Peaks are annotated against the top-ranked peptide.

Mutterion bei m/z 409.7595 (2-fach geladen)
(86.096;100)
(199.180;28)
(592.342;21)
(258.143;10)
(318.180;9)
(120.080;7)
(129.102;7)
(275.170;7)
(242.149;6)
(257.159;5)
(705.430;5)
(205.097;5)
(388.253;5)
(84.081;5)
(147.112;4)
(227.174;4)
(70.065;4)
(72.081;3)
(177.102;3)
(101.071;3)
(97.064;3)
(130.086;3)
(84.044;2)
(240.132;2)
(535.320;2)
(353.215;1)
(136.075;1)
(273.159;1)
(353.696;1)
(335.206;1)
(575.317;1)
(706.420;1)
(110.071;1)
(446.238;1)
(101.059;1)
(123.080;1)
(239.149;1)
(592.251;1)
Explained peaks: 84.044 immonium Q-NH3 | 84.081 immonium K-NH3 | 86.096 immonium L/I | 101.071 immonium Q | 120.080 immonium F | 129.102 y1-H2O | 130.086 y1-NH3 | 147.112 y1 | 177.102 GF-CO internal | 199.180 a2 | 205.097 GF internal | 227.174 b2 | 242.149 LQ internal | 257.159 y2-H2O | 258.143 y2-NH3 | 275.170 y2 | 318.180 LGF internal | 353.215 y6²⁺ | 388.253 y3 | 446.238 GFLQ internal | 535.320 y4 | 575.317 y5-NH3 | 592.342 y5 | 705.430 y6
Likeliest peptide: LLGFLQK (weak); LLGFIQK (weak)

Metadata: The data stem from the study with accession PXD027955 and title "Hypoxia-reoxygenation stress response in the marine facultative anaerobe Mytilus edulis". Material from Mytilus edulis was analysed. The sample: material: digestive gland mitochondria; extract: phosphoprotein enrichment; treatment: normoxic control. Digested with trypsin. The mass spectrometer used for acquisition was Q Exactive.